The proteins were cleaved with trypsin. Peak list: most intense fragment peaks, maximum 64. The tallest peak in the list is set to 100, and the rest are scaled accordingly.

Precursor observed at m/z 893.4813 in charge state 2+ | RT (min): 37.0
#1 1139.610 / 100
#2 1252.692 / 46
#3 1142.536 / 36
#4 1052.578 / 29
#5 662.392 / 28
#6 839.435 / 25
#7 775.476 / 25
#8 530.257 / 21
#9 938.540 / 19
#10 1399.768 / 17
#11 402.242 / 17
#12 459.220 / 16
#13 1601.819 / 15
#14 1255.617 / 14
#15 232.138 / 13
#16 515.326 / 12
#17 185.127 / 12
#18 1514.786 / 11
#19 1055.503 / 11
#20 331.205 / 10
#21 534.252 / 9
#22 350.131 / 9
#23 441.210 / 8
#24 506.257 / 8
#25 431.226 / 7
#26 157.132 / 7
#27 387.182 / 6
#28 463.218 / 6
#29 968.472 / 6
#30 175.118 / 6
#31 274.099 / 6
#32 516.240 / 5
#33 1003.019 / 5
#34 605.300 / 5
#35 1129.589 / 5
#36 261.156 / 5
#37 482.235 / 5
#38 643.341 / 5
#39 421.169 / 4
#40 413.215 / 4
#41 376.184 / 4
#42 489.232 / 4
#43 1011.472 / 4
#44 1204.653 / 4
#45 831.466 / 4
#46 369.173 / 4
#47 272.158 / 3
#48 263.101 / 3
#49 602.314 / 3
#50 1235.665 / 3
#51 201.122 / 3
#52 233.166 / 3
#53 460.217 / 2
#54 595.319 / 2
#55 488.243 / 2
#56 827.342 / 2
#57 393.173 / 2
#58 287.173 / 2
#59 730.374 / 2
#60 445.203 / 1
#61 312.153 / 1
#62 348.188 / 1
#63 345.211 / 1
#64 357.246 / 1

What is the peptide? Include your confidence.
LASDFLSNYIFLAVGR
Probability: 99%

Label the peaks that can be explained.
157.132 (a2+) | 175.118 (y1+) | 185.127 (b2+) | 201.122 (int LS) | 232.138 (y2+) | 261.156 (int FL) | 263.101 (int DF) | 272.158 (b3+) | 274.099 (int ASD) | 331.205 (y3+) | 348.188 (int FLS) | 350.131 (int SDF) | 369.173 (b4-H2O+) | 376.184 (int DFL) | 387.182 (b4+) | 402.242 (y4+) | 421.169 (int ASDF) | 463.218 (int SDFL) | 506.257 (a5+) | 515.326 (y5+) | 516.240 (b5-H2O+) | 534.252 (b5+) | 662.392 (y6+) | 775.476 (y7+) | 938.540 (y8+) | 1011.472 (b9+) | 1052.578 (y9+) | 1139.610 (y10+) | 1235.665 (y11-NH3+) | 1252.692 (y11+) | 1399.768 (y12+) | 1514.786 (y13+) | 1601.819 (y14+)

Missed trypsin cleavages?
There are none.

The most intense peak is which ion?
For m/z 1139.610, the assignment is y10+: the last 10 residues (SNYIFLAVGR), charge 1+.